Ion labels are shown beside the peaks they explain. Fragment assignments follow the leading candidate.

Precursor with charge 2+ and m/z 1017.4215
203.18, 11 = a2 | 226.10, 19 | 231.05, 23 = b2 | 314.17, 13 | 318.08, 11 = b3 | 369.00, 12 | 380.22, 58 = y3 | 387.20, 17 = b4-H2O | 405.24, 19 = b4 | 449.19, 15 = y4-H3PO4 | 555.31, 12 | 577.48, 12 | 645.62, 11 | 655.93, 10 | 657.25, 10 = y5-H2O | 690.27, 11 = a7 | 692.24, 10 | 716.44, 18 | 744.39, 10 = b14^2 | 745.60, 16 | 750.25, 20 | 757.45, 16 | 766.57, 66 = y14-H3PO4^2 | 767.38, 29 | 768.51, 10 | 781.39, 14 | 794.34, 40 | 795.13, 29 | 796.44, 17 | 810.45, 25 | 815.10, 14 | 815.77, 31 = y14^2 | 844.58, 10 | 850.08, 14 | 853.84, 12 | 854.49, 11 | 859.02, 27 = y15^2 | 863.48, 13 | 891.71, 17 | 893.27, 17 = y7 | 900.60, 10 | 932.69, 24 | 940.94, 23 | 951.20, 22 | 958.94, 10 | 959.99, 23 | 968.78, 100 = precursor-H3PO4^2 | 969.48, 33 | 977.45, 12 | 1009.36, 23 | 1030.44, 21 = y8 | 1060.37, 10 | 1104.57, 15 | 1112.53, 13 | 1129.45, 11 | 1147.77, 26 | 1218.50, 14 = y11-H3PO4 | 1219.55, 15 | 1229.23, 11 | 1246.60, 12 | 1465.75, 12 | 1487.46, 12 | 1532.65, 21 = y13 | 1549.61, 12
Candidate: TESSPSEASQHSMQS(+79.97)PQK(+8.01)
Conf.: very high, 99%
Molecular formula: C71[13C]6H125N22[15N]2O36PS
Calculated mass: 2032.8289 Da
Mass error: -0.2 ppm
Bond coverage: 8 of 17
Protein: Sex comb on midleg-like protein 2 (SCML2, Q9UQR0)
Order taken from the database: T1-E2, S6-Q10, S12-Q14, P16-K18

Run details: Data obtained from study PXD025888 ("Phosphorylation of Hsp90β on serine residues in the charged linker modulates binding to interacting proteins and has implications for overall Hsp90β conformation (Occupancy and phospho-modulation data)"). Taxonomy: Homo sapiens. MS/MS acquired on Orbitrap Fusion. Expect fragment mass errors of up to 0.5 m/z.